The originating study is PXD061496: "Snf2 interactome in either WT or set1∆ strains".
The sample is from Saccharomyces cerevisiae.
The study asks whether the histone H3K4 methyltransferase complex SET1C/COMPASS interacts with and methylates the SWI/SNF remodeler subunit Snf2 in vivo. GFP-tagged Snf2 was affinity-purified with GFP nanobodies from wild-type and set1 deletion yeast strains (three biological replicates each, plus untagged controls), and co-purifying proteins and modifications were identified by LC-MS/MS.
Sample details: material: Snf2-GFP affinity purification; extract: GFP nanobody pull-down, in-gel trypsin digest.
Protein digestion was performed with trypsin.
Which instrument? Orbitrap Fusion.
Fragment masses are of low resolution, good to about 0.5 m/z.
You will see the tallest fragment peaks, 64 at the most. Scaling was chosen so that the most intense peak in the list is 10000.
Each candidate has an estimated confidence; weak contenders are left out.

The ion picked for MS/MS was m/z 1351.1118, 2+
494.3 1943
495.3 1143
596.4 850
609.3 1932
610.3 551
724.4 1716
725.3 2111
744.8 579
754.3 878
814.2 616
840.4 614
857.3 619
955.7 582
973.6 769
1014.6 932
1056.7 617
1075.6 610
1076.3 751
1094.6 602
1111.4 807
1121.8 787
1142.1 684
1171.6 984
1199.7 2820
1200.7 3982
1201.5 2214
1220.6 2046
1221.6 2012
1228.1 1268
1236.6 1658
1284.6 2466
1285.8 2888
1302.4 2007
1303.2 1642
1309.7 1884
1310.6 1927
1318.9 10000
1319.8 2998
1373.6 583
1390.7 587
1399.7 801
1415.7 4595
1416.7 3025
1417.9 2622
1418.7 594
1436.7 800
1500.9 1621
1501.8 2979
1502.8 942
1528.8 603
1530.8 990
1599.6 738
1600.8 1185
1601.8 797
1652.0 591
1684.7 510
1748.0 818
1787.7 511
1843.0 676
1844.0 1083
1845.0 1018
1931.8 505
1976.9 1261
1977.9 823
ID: INNISAEDRADTDLAM(+15.99)NDDDFLSK selected as M+2
P(correct): 90%
Modified residues: oxidation on M16
Explained intensity: 32%
Source protein: Transcription regulatory protein SNF2 (SNF2, P22082)
Location: 1418-1441
Measured neutral mass: 2700.209 Da (M+2 peak)
Residues the ladder does not order: I1-N2, N3-D8, R9-D11, M16-D19, F21-K24
Fragment assignments: b13 1415.7 | b13 iso1 1416.7 | b11 1199.7 | y11 1284.6 | b7-NH3 725.3 | y4 494.3 | y5 609.3 | y6 or b7-H2O 724.4 | y22²⁺ 1236.6 | y13 1500.9 | y10 or a11 1171.6 | b6-NH3 596.4 | y12 1399.7 | b15 1599.6 | b8 857.3 | a10 1056.7 | b8-NH3 840.4 | b14 1528.8 | y5 iso1 610.3